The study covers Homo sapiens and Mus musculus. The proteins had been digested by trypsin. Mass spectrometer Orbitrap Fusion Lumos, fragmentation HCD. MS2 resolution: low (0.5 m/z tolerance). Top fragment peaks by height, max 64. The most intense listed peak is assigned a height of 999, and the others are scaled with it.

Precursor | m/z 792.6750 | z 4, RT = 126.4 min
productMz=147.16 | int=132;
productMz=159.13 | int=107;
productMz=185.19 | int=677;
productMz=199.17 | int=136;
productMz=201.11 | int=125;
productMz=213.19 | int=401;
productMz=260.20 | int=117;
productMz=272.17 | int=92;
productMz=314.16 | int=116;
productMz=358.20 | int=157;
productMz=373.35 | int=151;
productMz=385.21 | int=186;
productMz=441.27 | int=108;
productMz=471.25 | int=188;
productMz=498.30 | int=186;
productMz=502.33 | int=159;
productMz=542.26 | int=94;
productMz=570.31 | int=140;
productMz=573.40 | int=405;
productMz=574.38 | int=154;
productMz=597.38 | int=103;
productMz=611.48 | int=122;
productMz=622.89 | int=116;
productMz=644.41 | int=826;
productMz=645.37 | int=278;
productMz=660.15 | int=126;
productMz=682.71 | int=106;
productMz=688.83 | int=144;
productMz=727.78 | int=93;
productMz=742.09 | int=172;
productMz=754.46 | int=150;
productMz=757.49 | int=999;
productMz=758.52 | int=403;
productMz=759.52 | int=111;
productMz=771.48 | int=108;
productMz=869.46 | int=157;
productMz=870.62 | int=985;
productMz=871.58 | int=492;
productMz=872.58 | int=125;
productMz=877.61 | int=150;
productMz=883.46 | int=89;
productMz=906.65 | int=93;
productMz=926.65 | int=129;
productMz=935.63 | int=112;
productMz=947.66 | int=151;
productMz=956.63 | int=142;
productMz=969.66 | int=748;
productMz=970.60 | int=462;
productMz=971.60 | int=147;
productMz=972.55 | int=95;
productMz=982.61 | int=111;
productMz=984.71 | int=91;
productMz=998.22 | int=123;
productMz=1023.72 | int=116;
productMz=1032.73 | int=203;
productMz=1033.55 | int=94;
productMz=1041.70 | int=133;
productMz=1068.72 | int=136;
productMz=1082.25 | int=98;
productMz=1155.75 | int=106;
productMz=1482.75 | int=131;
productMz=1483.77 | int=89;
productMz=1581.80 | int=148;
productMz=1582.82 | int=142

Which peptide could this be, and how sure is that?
{"VLC[Nethylmaleimide]ELADLQDKEVGDGTTSVVIIAAELLK": "very high"}

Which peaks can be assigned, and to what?
147.16 (y1) | 185.19 (a2) | 213.19 (b2) | 260.20 (y2) | 373.35 (y3) | 441.27 (b3) | 502.33 (y4) | 542.26 (a4) | 570.31 (b4) | 573.40 (y5) | 574.38 (y5 M+1) | 644.41 (y6) | 645.37 (y6 M+1) | 742.09 (b12++) | 754.46 (b6) | 757.49 (y7) | 758.52 (y7 M+1) | 869.46 (b7) | 870.62 (y8) | 871.58 (y8 M+1) | 877.61 (b15++) | 947.66 (b17-H2O++) | 956.63 (b17++) | 969.66 (y9) | 970.60 (y9 M+1) | 982.61 (b8) | 998.22 (b18-H2O++) | 1023.72 (y28+++) | 1041.70 (b19-H2O++) | 1068.72 (y10) | 1155.75 (y11) | 1482.75 (b12) | 1483.77 (b12 M+1) | 1581.80 (b13) | 1582.82 (b13 M+1)

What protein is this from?
T-complex protein 1 subunit alpha (TCP1, P17987, Homo sapiens), residues 74 to 102; the same sequence is also encoded elsewhere (other genes: 1).

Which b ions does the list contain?
b2, b3, b4, b6, b7, b8, b12, b13, b15 and b17.

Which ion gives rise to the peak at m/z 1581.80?
m/z 1581.80 is identified as b13, representing the first 13 residues (VLCELADLQDKEV), charge 1+.

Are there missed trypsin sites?
1, located after K11.